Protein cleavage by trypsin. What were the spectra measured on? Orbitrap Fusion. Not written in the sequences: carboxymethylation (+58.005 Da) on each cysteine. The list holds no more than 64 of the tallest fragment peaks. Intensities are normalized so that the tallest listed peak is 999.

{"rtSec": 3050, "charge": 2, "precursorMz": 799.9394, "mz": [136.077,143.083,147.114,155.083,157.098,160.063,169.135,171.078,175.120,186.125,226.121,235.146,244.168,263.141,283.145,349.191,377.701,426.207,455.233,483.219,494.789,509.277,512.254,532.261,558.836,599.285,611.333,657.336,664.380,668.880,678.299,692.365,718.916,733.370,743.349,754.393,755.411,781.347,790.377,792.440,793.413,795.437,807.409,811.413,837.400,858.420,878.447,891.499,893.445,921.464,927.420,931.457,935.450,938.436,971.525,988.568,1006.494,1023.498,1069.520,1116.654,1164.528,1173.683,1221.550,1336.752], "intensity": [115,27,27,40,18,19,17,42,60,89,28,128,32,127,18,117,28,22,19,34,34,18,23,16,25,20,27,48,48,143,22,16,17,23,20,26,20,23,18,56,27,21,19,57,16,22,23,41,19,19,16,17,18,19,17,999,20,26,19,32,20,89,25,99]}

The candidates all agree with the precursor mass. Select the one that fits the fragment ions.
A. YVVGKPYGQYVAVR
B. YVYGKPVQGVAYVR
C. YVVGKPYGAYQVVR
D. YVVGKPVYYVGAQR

Answer: B
Matched ions (b and y): 5 for A, 14 for B, 6 for C and 4 for D.

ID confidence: 0.99
Fragment ions:
mz,ion
136.077,immonium Y
157.098,int(GV)
175.120,y1
186.125,int(GK)
235.146,a2
263.141,b2
349.191,int(YGK)
426.207,b3
455.233,a4
483.219,b4
494.789,y9++
558.836,y10++
611.333,b5
664.380,y6
668.880,y12++
792.440,y7
891.499,y8
971.525,y9-NH3
988.568,y9
1116.654,y10
1173.683,y11
1336.752,y12